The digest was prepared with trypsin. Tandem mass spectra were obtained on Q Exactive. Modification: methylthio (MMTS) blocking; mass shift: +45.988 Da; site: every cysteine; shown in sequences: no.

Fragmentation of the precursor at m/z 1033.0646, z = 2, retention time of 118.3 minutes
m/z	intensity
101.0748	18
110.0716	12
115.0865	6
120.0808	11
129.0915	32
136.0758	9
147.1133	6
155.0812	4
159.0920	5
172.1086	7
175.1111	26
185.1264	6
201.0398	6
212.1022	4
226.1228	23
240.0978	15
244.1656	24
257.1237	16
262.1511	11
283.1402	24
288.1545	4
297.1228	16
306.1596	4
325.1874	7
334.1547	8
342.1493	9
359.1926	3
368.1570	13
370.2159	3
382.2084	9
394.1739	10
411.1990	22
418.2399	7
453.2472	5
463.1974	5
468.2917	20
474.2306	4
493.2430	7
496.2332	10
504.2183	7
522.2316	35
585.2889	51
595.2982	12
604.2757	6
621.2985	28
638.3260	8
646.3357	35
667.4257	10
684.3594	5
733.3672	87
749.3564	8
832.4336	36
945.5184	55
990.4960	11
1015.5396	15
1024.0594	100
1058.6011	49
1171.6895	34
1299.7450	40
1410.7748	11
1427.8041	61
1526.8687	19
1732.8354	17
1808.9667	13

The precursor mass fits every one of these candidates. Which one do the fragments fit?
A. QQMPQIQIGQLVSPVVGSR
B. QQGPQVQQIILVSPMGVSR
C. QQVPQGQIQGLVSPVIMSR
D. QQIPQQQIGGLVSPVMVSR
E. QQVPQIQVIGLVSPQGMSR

Answer: B
Matched b and y ion counts: 3 for A, 14 for B, 7 for C, 2 for D and 3 for E.

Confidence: very high, 99%
Annotation:
  262.1511 y2 +SR
  418.2399 y4 +GV
  646.3357 y6 +PM
  733.3672 y7 +S
  832.4336 y8 +V
  945.5184 y9 +L
  1058.6011 y10 +I
  1171.6895 y11 +I
  1299.7450 y12 +Q
  1427.8041 y13 +Q
  1526.8687 y14 +V
  257.1237 b2 +QQ
  411.1990 b4 +GP
  638.3260 b6 +QV
  1410.7748 y13-NH3
  240.0978 b2-NH3
  297.1228 b3-NH3
  394.1739 b4-NH3
  522.2316 b5-NH3
  621.2985 b6-NH3
  749.3564 b7-NH3
  990.4960 b9-NH3
  1024.0594 prec-H2O^2
  155.0812 GP internal
  283.1402 QGP internal
  325.1874 PQV internal
  382.2084 GPQV internal
  453.2472 PQVQ internal